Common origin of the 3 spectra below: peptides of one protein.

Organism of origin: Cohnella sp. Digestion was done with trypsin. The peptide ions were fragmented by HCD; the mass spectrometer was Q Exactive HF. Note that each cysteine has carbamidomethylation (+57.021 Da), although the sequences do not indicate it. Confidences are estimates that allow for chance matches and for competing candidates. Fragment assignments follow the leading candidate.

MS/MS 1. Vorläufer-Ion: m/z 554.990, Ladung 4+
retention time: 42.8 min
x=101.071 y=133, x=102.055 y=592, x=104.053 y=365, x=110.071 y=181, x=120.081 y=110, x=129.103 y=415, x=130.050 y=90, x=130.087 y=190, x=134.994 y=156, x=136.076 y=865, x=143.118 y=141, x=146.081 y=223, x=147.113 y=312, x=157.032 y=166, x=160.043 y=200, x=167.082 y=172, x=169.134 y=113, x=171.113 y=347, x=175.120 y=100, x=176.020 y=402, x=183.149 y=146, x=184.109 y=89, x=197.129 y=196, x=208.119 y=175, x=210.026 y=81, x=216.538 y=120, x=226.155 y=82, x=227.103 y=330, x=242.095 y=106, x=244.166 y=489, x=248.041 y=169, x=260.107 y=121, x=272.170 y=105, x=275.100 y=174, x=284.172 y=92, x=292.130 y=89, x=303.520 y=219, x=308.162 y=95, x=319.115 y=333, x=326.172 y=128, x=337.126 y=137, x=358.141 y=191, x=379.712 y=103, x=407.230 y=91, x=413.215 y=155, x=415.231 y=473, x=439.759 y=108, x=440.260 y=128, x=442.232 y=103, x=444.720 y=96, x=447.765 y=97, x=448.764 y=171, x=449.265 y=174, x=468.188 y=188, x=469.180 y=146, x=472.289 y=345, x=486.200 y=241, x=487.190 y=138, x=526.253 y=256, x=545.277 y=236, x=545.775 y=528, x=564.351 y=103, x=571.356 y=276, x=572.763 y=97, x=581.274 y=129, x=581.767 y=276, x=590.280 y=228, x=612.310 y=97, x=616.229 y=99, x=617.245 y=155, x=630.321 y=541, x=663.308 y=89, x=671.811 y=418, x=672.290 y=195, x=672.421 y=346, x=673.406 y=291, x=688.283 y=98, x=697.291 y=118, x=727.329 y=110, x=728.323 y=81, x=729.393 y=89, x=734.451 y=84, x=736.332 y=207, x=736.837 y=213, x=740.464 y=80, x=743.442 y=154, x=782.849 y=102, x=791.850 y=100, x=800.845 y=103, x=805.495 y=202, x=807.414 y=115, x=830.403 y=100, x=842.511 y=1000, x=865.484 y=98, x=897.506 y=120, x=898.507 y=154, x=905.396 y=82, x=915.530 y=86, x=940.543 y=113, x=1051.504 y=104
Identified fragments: 147.11: y1 | 284.17: y2 | 413.22: y3 | 444.72: y7++ | 1051.50: y8 | 526.25: y8++ | 590.28: y9++ | 671.81: y10++ | 736.33: y11++ | 800.85: y12++ | 260.11: b2 | 486.20: b4 | 617.25: b5 | 129.10: y1-H2O | 130.09: y1-NH3 | 581.27: y9-H2O++ | 581.77: y9-NH3++ | 663.31: y10-NH3++ | 727.33: y11-H2O++ | 791.85: y12-H2O++ | 242.10: b2-H2O | 468.19: b4-H2O | 469.18: b4-NH3 | 101.07: a1 | 358.14: MPE internal | 616.23: PEMEE internal | 102.06: Imm-E | 104.05: Imm-M | 110.07: Imm-H | 120.08: Imm-F | 136.08: Imm-Y | 736.84: y11++ isotope
Candidate peptides:
- QMPEMEEYQYGFRDEHK 0.99

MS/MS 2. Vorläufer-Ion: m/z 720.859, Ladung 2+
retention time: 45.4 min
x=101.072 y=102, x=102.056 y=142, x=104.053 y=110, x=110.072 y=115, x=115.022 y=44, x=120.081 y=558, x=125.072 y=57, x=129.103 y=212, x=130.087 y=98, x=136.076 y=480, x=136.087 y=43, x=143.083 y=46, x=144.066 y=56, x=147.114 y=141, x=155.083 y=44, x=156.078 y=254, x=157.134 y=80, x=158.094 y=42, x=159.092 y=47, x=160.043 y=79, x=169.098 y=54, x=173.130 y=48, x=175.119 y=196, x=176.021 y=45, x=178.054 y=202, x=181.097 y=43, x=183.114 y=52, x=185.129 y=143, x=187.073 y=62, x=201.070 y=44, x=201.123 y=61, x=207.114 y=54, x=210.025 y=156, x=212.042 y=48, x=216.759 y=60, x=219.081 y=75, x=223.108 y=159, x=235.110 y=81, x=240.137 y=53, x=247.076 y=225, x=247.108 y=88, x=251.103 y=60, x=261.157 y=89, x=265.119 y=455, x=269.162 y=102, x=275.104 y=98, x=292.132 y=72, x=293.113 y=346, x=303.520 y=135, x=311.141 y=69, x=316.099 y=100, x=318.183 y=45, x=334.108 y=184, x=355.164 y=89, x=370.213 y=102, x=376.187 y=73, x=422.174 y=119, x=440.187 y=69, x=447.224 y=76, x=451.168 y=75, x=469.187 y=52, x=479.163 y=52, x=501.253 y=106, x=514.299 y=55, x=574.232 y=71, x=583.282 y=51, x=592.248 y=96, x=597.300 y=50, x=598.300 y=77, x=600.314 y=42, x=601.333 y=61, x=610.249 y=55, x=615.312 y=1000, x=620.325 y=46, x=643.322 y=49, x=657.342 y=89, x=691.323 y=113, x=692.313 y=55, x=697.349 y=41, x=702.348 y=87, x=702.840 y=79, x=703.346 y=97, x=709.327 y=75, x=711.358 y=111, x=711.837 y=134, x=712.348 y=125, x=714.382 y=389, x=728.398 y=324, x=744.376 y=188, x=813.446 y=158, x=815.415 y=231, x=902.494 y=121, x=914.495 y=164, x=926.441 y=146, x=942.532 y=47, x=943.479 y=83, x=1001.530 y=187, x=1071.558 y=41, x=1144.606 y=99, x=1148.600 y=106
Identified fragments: 147.11: y1 | 261.16: y2 | 376.19: y3 | 447.22: y4 | 615.31: y6 | 714.38: y7 | 813.45: y8 | 914.50: y9 | 1001.53: y10 | 1148.60: y11 | 293.11: b2 | 440.19: b3 | 129.10: y1-H2O | 130.09: y1-NH3 | 597.30: y6-H2O | 697.35: y7-NH3 | 275.10: b2-H2O | 422.17: b3-H2O | 610.25: b5-H2O | 709.33: b6-H2O | 102.06: a1 | 265.12: a2 | 712.35: precursor-NH3++ | 143.08: AA internal | 169.10: PA internal | 173.13: TV-CO internal | 183.11: TV-H2O internal | 187.07: AD internal | 201.12: TV internal | 207.11: FS-CO internal | 235.11: FS internal | 240.14: PAA internal | 311.14: YF internal | 355.16: PAAD internal | 120.08: Imm-F | 136.08: Imm-Y
Candidate peptides:
- EYFSTVVPAADNK 0.99

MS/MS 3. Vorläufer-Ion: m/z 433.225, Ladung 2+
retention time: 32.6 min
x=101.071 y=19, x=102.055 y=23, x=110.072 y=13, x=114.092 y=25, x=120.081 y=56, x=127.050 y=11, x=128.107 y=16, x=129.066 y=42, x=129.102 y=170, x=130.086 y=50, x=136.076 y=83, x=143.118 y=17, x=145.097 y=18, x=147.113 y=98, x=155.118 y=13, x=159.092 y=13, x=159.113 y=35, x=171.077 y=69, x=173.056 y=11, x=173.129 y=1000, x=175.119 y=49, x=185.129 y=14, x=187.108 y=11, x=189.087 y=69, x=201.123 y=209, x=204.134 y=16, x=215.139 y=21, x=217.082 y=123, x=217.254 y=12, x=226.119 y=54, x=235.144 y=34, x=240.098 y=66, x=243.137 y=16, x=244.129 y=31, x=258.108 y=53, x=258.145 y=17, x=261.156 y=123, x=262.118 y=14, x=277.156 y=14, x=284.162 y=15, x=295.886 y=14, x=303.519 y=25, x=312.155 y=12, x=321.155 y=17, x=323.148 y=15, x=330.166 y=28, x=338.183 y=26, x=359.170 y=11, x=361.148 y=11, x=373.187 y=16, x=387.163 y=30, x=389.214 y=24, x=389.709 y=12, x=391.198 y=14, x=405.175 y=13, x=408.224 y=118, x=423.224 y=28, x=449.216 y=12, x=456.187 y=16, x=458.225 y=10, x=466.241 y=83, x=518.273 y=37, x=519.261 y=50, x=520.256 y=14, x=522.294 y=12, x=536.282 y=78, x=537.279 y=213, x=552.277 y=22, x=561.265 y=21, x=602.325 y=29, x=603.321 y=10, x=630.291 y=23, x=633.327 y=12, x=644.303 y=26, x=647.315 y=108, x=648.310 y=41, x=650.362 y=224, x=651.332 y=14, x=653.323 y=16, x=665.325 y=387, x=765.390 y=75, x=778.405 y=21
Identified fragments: 147.11: y1 | 261.16: y2 | 408.22: y3 | 536.28: y4 | 665.33: y5 | 778.41: y6 | 389.71: y6++ | 201.12: b2 | 330.17: b3 | 458.23: b4 | 129.10: y1-H2O | 130.09: y1-NH3 | 244.13: y2-NH3 | 391.20: y3-NH3 | 518.27: y4-H2O | 519.26: y4-NH3 | 647.32: y5-H2O | 312.16: b3-H2O | 173.13: a2 | 240.10: EQ-H2O internal | 258.11: EQ internal | 262.12: FN internal | 405.18: EQF internal | 101.07: Imm-Q | 102.06: Imm-E | 120.08: Imm-F
Candidate peptides:
- SLEQFNK 0.99

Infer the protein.
Fe-S cluster assembly protein SufB (sufB, A0ABT6TD87, Cohnella hashimotonis).

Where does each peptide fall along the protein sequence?
QMPEMEEYQYGFRDEHK (4-20), SLEQFNK (54-60), EYFSTVVPAADNK (159-171).

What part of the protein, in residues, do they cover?
Sequence coverage: 37/465 residues, 8%.